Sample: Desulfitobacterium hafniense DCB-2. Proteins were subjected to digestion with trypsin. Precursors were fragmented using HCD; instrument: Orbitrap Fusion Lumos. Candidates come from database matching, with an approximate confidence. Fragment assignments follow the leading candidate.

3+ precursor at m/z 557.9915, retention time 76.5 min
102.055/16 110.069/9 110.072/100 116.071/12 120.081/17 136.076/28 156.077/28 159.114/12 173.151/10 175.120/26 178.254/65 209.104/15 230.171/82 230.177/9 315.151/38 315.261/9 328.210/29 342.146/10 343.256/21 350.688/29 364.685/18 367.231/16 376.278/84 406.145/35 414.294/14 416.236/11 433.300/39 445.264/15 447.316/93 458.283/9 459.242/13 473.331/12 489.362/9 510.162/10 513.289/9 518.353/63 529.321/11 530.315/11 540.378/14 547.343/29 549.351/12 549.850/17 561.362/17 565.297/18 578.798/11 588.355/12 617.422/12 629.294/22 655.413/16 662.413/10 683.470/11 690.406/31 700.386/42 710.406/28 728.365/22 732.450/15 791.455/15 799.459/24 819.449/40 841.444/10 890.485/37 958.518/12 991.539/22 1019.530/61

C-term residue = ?
Lysine (K)

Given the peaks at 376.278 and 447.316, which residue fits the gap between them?
The separation is 71.038, consistent with alanine (A) at residue mass 71.037.

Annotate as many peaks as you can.
376.278: y1; 447.316: y2; 617.422: y4; 732.450: y5; 367.231: b1; 629.294: b3; 315.151: b3++; 728.365: b4; 364.685: b4++; 841.444: b5; 565.297: b3-CH4SO; 110.072: imm H; 230.171: tag ion

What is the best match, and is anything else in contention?
[TMT6plex]-HM[Oxidation]DVIVDGLAK[TMT6plex] 99%
Likely also present: [TMT6plex]-IAFEEAEHAAK[TMT6plex] (3+), giving 414.294: b2; 518.353: y3; 561.362: b3; 655.413: y4; 690.406: b4; 819.449: b5; 890.485: b6; 1019.530: b7